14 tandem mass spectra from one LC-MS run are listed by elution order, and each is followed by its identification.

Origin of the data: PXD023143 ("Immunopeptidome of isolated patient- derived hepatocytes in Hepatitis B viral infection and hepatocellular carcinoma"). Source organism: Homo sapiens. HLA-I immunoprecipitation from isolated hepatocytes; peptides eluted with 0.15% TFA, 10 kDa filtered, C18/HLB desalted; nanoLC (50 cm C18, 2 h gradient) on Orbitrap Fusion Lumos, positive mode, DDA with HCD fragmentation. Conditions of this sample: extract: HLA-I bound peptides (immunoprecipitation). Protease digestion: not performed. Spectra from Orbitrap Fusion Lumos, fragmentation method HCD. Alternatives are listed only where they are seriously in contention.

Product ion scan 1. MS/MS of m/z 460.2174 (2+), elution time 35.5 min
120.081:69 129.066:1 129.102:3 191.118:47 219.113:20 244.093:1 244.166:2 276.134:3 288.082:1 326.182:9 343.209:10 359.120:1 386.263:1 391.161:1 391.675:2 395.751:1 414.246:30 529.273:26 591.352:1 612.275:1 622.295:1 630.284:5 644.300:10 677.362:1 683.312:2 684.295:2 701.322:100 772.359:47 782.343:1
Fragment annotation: 343.209 is y3+; 414.246 is y4+; 529.273 is y5+; 644.300 is y6+; 701.322 is y7+; 772.359 is y8+; 219.113 is b2+; 276.134 is b3+; 391.161 is b4+; 326.182 is y3-NH3+; 683.312 is y7-H2O+; 684.295 is y7-NH3+; 191.118 is a2+; 129.066 is internal AG; 244.093 is internal AGD; 288.082 is internal GDD; 359.120 is internal AGDD; 120.081 is F immonium
Assignment: FAGDDAPRA
ID confidence: confident, 99%

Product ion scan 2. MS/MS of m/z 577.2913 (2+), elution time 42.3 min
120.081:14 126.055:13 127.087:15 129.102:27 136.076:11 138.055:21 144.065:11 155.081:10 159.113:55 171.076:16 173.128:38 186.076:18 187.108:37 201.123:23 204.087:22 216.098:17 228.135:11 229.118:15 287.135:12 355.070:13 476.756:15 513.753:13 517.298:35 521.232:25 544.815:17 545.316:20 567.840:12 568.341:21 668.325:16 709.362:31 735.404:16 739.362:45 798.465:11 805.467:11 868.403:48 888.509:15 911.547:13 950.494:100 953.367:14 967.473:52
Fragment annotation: 668.325 is y6+; 739.362 is y7+; 868.403 is y8+; 967.473 is y9+; 187.108 is b2+; 129.102 is y1-H2O+; 159.113 is a2+; 136.076 is Y immonium
Assignment: SVVEASEAAYK
ID confidence: fairly confident, 90%

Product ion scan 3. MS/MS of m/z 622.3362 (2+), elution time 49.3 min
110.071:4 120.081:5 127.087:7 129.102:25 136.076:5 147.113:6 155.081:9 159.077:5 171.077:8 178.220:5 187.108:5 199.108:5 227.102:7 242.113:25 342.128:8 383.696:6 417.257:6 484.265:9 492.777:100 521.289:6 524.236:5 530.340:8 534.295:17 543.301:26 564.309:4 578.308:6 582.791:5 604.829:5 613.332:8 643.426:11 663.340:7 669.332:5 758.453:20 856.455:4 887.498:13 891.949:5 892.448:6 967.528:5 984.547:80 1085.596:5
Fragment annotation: 147.113 is y1+; 417.257 is y3+; 530.340 is y4+; 643.426 is y5+; 758.453 is y6+; 887.498 is y7+; 984.547 is y8+; 492.777 is y8++; 1085.596 is y9+; 543.301 is y9++; 159.077 is b2+; 129.102 is y1-H2O+; 967.528 is y8-NH3+; 484.265 is y8-NH3++; 534.295 is y9-H2O++; 242.113 is b3-H2O+; 613.332 is precursor-H2O++; 199.108 is internal TP; 227.102 is internal PE; 342.128 is internal PED
Assignment: GTTPEDILRNK
ID confidence: confident, 99%

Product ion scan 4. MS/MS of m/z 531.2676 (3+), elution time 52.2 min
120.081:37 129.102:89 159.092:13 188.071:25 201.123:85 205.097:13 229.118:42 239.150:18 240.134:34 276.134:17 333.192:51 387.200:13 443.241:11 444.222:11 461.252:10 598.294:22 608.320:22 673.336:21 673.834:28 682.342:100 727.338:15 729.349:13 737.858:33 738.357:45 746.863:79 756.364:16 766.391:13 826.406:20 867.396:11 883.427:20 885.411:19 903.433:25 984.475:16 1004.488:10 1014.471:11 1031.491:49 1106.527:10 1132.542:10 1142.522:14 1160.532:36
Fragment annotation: 205.097 is y1+; 333.192 is y2+; 461.252 is y3+; 608.320 is y4+; 766.391 is y6+; 1106.527 is y10+; 682.342 is y12++; 746.863 is y13++; 229.118 is b2+; 826.406 is b8+; 883.427 is b9+; 984.475 is b10+; 443.241 is y3-H2O+; 444.222 is y3-NH3+; 673.336 is y12-H2O++; 673.834 is y12-NH3++; 737.858 is y13-H2O++; 738.357 is y13-NH3++; 201.123 is a2+; 276.134 is internal FQ; 387.200 is internal ETR; 120.081 is F immonium; 159.092 is W immonium
Assignment: VETRPAGDGTFQKW
ID confidence: confident, 99%

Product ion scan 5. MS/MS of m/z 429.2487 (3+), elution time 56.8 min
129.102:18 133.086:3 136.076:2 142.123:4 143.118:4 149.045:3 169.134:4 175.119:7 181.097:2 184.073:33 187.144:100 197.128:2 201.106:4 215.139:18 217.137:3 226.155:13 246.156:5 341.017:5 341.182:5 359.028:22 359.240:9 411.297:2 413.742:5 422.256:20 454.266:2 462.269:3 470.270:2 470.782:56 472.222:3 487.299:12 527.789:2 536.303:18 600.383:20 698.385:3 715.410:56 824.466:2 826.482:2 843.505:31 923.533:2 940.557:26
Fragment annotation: 175.119 is y1+; 246.156 is y2+; 359.240 is y3+; 487.299 is y4+; 600.383 is y5+; 715.410 is y6+; 843.505 is y7+; 422.256 is y7++; 940.557 is y8+; 470.782 is y8++; 536.303 is y9++; 215.139 is b2+; 470.270 is y4-NH3+; 698.385 is y6-NH3+; 826.482 is y7-NH3+; 413.742 is y7-NH3++; 923.533 is y8-NH3+; 462.269 is y8-NH3++; 527.789 is y9-NH3++; 197.128 is b2-H2O+; 187.144 is a2+; 226.155 is internal PK; 341.182 is internal PKD; 454.266 is internal PKDI; 472.222 is internal MPKD
Assignment: TIMPKDIQLAR
ID confidence: confident, 99%

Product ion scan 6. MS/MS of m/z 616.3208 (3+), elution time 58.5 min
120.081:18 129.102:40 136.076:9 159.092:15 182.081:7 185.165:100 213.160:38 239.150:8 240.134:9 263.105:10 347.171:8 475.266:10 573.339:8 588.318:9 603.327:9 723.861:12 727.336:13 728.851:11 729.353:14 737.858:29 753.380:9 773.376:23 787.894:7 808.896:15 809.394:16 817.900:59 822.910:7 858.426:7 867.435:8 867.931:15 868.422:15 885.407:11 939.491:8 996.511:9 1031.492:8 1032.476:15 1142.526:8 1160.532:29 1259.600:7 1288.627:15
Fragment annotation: 347.171 is y3+; 475.266 is y4+; 603.327 is y5+; 753.380 is y14++; 817.900 is y15++; 867.435 is y16++; 213.160 is b2+; 939.491 is b9+; 996.511 is b10+; 808.896 is y15-H2O++; 809.394 is y15-NH3++; 858.426 is y16-H2O++; 185.165 is a2+; 120.081 is F immonium; 159.092 is W immonium; 867.931 is y16++ M+1
Assignment: LVETRPAGDGTFQKWAA
ID confidence: confident, 99%

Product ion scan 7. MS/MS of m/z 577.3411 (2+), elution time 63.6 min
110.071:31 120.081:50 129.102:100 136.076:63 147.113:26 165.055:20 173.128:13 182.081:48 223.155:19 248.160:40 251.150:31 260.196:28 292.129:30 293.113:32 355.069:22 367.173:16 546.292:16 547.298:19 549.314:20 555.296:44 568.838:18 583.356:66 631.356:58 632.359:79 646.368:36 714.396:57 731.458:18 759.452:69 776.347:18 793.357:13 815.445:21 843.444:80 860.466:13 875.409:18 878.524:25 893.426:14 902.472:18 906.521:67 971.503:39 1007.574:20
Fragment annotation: 147.113 is y1+; 248.160 is y2+; 646.368 is b5+; 759.452 is b6+; 906.521 is b7+; 1007.574 is b8+; 129.102 is y1-H2O+; 731.458 is a6+; 878.524 is a7+; 120.081 is F immonium; 136.076 is Y immonium
Assignment: RVLYNLFTK
ID confidence: confident, 99%

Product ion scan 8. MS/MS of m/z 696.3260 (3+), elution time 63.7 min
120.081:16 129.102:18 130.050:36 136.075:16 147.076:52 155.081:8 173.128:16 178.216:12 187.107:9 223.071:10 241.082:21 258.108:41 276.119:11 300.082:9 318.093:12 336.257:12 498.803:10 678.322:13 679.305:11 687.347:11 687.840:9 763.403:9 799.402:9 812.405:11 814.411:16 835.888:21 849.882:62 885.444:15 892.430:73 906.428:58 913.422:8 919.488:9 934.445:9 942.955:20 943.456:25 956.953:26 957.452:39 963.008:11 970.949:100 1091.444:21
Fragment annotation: 147.076 is y1+; 276.119 is y2+; 814.411 is y13++; 885.444 is y15++; 942.955 is y16++; 318.093 is b3+; 1091.444 is b10+; 849.882 is b15++; 906.428 is b16++; 970.949 is b17++; 130.050 is y1-NH3+; 258.108 is y2-H2O+; 934.445 is y16-NH3++; 300.082 is b3-H2O+; 943.456 is y16++ M+1
Assignment: DSDAASQRMEPRAPWIEQ
ID confidence: fairly confident, 90%

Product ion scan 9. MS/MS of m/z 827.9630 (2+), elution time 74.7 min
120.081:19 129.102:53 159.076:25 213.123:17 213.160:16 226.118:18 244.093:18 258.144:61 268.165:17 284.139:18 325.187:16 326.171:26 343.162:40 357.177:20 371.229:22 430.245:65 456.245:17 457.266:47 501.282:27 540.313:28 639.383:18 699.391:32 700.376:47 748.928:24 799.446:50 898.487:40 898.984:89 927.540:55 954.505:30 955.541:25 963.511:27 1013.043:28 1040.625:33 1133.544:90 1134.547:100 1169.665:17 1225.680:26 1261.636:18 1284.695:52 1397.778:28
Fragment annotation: 430.245 is y3+; 501.282 is y4+; 700.376 is y6+; 799.446 is y7+; 927.540 is y8+; 1040.625 is y9+; 1169.665 is y10+; 1284.695 is y11+; 1397.778 is y12+; 699.391 is y12++; 748.928 is y13++; 159.076 is b2+; 258.144 is b3+; 371.229 is b4+; 955.541 is b9+; 1225.680 is b12+; 129.102 is y1-H2O+; 213.160 is internal VL; 284.139 is internal PW
Assignment: SAVLDELKVAQAPWK
ID confidence: confident, 99%

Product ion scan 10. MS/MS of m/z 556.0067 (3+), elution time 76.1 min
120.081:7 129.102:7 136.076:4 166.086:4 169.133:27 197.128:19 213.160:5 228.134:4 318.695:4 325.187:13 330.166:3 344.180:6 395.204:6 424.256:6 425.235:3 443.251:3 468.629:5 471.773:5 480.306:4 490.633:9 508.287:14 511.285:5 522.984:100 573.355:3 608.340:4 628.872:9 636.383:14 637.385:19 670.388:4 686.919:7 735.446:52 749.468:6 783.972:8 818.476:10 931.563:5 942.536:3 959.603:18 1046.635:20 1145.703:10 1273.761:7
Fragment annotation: 395.204 is y3+; 508.287 is y4+; 636.383 is y5+; 318.695 is y5++; 749.468 is y6+; 959.603 is y8+; 480.306 is y8++; 1046.635 is y9+; 1145.703 is y10+; 573.355 is y10++; 1273.761 is y11+; 637.385 is y11++; 686.919 is y12++; 735.446 is y13++; 490.633 is y13+++; 783.972 is y14++; 522.984 is y14+++; 197.128 is b2+; 628.872 is y11-NH3++; 169.133 is a2+; 228.134 is internal VQ; 325.187 is internal PVQ; 424.256 is internal PVQV; 511.285 is internal PVQVS; 608.340 is internal PPVQVS; 136.076 is Y immonium
Assignment: VPPVQVSPLIKLGRY
ID confidence: confident, 99%

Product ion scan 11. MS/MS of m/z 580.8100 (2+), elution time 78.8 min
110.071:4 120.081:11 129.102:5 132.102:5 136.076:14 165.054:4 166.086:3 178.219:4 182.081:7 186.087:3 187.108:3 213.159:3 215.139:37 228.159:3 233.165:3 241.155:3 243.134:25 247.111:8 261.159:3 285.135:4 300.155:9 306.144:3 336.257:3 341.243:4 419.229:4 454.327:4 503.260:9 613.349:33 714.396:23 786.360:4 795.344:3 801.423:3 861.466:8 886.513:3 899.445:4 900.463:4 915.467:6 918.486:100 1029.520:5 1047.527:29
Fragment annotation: 247.111 is y2+; 613.349 is y5+; 714.396 is y6+; 861.466 is y7+; 918.486 is y8+; 1047.527 is y9+; 243.134 is b2+; 300.155 is b3+; 801.423 is b7+; 1029.520 is y9-H2O+; 215.139 is a2+; 306.144 is internal GFT; 120.081 is F immonium
Assignment: IEGFTPRLPM
ID confidence: confident, 99%

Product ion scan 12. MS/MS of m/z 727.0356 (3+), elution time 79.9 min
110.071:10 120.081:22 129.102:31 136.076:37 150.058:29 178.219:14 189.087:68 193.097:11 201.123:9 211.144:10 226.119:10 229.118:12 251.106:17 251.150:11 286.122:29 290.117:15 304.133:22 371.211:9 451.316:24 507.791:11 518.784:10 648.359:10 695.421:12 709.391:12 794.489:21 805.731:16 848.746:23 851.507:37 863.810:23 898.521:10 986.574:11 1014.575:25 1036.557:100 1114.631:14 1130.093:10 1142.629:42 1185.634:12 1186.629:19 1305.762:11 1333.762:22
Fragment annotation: 150.058 is y1+; 251.106 is y2+; 695.421 is b7+; 794.489 is b8+; 851.507 is b9+; 1014.575 is b10+; 507.791 is b10++; 1142.629 is b11+; 290.117 is y3-H2O+; 986.574 is a10+; 1114.631 is a11+; 136.076 is Y immonium
Assignment: LGRIPSAVGYQPTLATDMGTM
ID confidence: fairly confident, 90%

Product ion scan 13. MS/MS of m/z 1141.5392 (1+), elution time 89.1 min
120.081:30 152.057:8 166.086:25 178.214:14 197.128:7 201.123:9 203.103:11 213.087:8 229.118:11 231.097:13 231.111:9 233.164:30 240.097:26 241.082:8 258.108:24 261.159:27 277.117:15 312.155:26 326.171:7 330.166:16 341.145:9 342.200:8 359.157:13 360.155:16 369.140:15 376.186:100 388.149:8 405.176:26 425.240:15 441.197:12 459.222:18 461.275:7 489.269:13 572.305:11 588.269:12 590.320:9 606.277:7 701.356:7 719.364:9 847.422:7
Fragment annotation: 166.086 is y1+; 261.159 is b2+; 376.186 is b3+; 489.269 is b4+; 590.320 is b5+; 719.364 is b6+; 847.422 is b7+; 277.117 is y2-H2O+; 405.176 is y3-H2O+; 572.305 is b5-H2O+; 701.356 is b6-H2O+; 233.164 is a2+; 461.275 is a4+; 201.123 is internal LD-CO; 203.103 is internal TE-CO; 213.087 is internal TE-H2O; 229.118 is internal LD; 231.097 is internal TE; 240.097 is internal EQ-H2O; 258.108 is internal EQ; 312.155 is internal DLT-H2O; 330.166 is internal DLT; 341.145 is internal TEQ-H2O; 342.200 is internal LDL; 359.157 is internal TEQ; 120.081 is F immonium
Assignment: FLDLTEQEF
ID confidence: confident, 99%

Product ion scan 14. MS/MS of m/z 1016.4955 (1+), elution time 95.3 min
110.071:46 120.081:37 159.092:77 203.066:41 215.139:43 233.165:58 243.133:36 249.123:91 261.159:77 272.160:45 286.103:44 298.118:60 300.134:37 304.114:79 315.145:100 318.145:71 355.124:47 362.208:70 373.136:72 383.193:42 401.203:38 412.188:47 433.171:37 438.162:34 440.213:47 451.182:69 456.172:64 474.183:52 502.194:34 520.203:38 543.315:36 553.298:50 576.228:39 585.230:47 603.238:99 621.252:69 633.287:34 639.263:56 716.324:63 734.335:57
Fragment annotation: 304.114 is b3+; 639.263 is b6+; 373.136 is b4-H2O+; 474.183 is b5-H2O+; 621.252 is b6-H2O+; 734.335 is b7-H2O+; 120.081 is F immonium
Assignment: TSDSTFLVF
ID confidence: fairly confident, 90%